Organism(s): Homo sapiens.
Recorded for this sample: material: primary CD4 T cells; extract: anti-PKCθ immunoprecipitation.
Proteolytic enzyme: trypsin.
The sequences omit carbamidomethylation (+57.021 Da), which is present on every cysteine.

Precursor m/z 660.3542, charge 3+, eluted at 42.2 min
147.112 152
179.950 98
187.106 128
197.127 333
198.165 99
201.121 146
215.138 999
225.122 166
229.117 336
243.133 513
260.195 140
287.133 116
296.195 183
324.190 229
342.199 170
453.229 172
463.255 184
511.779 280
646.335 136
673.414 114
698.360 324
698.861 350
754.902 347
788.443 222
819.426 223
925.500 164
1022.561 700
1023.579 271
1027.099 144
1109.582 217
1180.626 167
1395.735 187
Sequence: ELVELSQASPHDISNVLK (0.99)
Formula: C86H143N23O30
Monoisotopic mass: 1978.0371 Da
Cleavages seen: 12 of 17
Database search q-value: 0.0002
Taxon: Homo sapiens
Measured neutral mass: 1978.041 Da
Order not shown by the fragments: E1-L2, S6-Q7, I13-V16
Fragment assignments: 147.112 is y1; 201.121 is internal LS; 215.138 is a2; 225.122 is b2-H2O; 229.117 is internal VE; 243.133 is b2; 260.195 is y2; 287.133 is internal SQA; 324.190 is b3-H2O; 342.199 is b3; 453.229 is b4-H2O; 463.255 is y8++; 511.779 is y9++; 646.335 is y12-NH3++; 673.414 is y6; 698.360 is y13++; 698.861 is y13++ M+1; 754.902 is y14++; 788.443 is y7; 819.426 is y15++; 925.500 is y8; 1022.561 is y9; 1109.582 is y10; 1180.626 is y11; 1395.735 is y13